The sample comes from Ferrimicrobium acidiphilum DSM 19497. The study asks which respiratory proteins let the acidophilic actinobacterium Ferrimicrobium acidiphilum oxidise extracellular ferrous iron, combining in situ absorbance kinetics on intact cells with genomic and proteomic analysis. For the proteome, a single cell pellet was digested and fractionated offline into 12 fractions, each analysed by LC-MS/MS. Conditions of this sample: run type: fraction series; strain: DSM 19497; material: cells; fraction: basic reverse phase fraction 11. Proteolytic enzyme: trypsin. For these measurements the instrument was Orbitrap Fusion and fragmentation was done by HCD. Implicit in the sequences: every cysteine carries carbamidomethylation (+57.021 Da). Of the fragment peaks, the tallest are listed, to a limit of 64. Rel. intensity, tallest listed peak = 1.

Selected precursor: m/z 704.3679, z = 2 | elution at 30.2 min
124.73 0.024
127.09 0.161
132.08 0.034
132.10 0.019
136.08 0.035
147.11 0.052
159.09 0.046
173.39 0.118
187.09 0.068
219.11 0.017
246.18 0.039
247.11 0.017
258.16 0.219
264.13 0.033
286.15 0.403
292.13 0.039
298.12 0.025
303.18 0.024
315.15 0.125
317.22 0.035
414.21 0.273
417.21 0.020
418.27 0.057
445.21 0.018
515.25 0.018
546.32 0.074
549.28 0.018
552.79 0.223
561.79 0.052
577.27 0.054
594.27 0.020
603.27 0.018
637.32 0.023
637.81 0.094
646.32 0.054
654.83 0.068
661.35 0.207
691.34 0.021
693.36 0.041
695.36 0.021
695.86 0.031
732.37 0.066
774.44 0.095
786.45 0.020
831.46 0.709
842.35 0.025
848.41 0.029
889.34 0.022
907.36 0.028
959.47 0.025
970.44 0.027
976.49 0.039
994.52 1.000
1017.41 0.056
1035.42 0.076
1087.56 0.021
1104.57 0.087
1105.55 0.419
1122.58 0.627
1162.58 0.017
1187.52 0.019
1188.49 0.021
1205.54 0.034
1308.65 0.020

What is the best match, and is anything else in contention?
{"VWQYGLDQTAVK": "99%"}

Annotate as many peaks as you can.
136.08 [Imm-Y]; 147.11 [y1+]; 159.09 [Imm-W]; 246.18 [y2+]; 258.16 [a2+]; 264.13 [int(QY-CO)]; 286.15 [b2+]; 292.13 [int(QY)]; 315.15 [int(WQ)]; 317.22 [y3+]; 414.21 [b3+]; 418.27 [y4+]; 546.32 [y5+]; 549.28 [a4+]; 552.79 [y10-H2O++]; 561.79 [y10++]; 577.27 [b4+]; 646.32 [y11-NH3++]; 654.83 [y11++]; 661.35 [y6+]; 695.36 [p-H2O++]; 695.86 [p-NH3++]; 774.44 [y7+]; 831.46 [y8+]; 994.52 [y9+]; 1104.57 [y10-H2O+]; 1105.55 [y10-NH3+]; 1122.58 [y10+]; 1308.65 [y11+]